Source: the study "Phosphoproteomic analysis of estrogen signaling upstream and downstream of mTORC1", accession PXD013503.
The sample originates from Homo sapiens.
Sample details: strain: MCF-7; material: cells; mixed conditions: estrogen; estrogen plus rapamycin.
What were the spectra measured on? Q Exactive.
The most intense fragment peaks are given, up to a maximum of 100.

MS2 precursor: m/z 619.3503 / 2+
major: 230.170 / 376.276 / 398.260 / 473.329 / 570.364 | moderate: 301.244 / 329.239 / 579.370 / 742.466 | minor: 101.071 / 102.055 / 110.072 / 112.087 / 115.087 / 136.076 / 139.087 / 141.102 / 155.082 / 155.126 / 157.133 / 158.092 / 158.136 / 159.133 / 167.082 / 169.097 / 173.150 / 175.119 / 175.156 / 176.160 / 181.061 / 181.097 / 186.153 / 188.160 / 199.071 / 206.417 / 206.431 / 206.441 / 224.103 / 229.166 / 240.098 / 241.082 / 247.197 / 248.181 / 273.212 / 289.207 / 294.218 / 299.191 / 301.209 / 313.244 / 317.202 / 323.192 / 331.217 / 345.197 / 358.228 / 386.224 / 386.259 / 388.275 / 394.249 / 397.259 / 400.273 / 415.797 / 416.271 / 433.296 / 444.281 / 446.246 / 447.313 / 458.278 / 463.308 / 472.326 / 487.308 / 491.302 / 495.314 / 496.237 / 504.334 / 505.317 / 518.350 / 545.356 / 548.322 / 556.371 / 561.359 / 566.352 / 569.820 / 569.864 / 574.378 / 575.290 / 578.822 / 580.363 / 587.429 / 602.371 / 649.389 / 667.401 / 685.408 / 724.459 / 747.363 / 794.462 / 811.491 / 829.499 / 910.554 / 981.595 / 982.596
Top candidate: [TMT6plex]-VS[Phospho]PATPK[TMT6plex]
Confidence: confident, 99%
Fragment matches: 376.276 y1, 473.329 y2, 574.378 y3, 742.466 y5, 329.239 b1, 496.237 b2, 556.371 y3-H2O, 724.459 y5-H2O, 811.491 y6-H3PO4, 398.260 b2-H3PO4, 495.314 b3-H3PO4, 566.352 b4-H3PO4, 667.401 b5-H3PO4, 747.363 b5-H2O, 301.244 a1, 570.364 prec-H3PO4++, 141.102 internal PA-CO, 169.097 internal PA, 230.170 tag ion